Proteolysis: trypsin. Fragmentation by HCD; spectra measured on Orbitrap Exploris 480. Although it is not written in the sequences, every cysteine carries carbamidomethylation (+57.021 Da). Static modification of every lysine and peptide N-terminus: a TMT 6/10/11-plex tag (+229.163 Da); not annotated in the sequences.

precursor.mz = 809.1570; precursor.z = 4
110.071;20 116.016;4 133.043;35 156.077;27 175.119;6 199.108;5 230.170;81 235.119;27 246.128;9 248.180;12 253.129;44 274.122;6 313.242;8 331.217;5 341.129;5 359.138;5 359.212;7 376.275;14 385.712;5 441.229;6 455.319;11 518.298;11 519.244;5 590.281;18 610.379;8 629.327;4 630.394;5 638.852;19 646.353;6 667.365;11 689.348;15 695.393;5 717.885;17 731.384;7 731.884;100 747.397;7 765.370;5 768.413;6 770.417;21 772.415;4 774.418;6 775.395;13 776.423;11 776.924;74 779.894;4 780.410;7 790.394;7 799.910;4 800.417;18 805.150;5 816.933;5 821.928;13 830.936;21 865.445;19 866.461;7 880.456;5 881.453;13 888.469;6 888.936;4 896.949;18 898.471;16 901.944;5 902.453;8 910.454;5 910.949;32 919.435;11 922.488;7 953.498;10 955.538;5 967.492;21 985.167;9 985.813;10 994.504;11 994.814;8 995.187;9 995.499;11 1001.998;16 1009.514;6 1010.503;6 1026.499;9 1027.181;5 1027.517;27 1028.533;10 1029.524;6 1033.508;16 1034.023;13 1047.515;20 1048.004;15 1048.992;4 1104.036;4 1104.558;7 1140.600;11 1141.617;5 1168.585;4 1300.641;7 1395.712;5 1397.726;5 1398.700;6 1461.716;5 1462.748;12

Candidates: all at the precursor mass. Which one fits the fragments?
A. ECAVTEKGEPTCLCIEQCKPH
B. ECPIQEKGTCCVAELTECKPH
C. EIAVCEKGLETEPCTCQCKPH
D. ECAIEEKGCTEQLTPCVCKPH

A (ECAVTEKGEPTCLCIEQCKPH).

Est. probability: 99%
Peak identities: 156.077: y1 | 253.129: y2 | 610.379: y3 | 770.417: y4 | 385.712: y4 2+ | 898.471: y5 | 1027.517: y6 | 1140.600: y7 | 1300.641: y8 | 359.212: b1 | 519.244: b2 | 590.281: b3 | 689.348: b4 | 790.394: b5 | 919.435: b6 | 638.852: b7 2+ | 667.365: b8 2+ | 1462.748: b9 | 731.884: b9 2+ | 780.410: b10 2+ | 830.936: b11 2+ | 910.949: b12 2+ | 967.492: b13 2+ | 1047.515: b14 2+ | 1104.036: b15 2+ | 1168.585: b16 2+ | 994.504: b19 3+ | 235.119: y2-H2O | 881.453: y5-NH3 | 441.229: y5-NH3 2+ | 1009.514: y6-H2O | 1010.503: y6-NH3 | 1395.712: y9-H2O | 821.928: b11-H2O 2+ | 901.944: b12-H2O 2+ | 331.217: a1 | 199.108: internal-PT | 246.128: internal-CL-CO | 274.122: internal-CL | 341.129: internal-PTC-H2O | 359.138: internal-PTC | 455.319: internal-KP | 518.298: internal-CK | 646.353: internal-QCK | 775.395: internal-EQCK | 110.071: immonium H | 133.043: immonium C(cam) | 230.170: intact tag | 902.453: b12-H2O 2+ M+1